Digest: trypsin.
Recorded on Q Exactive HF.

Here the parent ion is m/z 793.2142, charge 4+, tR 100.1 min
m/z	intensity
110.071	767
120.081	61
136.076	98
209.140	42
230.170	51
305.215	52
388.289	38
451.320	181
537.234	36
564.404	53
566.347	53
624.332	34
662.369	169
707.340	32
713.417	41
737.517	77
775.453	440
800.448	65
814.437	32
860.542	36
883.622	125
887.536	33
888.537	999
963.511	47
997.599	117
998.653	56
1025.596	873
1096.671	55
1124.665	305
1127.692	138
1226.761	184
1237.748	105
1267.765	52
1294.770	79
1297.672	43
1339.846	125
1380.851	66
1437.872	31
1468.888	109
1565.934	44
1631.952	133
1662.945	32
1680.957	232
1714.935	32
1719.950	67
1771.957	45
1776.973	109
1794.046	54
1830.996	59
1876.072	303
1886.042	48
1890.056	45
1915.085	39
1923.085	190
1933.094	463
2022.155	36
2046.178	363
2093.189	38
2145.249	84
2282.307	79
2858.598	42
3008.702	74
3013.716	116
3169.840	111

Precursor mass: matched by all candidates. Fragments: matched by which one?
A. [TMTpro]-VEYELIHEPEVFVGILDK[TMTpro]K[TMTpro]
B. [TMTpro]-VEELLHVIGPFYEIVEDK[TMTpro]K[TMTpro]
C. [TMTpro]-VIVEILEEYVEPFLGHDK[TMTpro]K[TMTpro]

Answer: B

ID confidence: almost certain
What each peak is: 110.071 = H immonium, 120.081 = F immonium, 136.076 = Y immonium, 305.215 = cleaved tag, 451.320 = y1, 537.234 = internal PFYE, 662.369 = b3, 775.453 = b4, 860.542 = a5, 883.622 = y2, 888.537 = b5, 997.599 = a6, 998.653 = y3, 1025.596 = b6, 1096.671 = a7, 1124.665 = b7, 1127.692 = y4, 1226.761 = y5, 1237.748 = b8, 1294.770 = b9, 1339.846 = y6, 1468.888 = y7, 1631.952 = y8, 1830.996 = b13, 1876.072 = y10, 1915.085 = y11-H2O, 1933.094 = y11, 2046.178 = y12, 2145.249 = y13, 2282.307 = y14, 3169.840 = precursor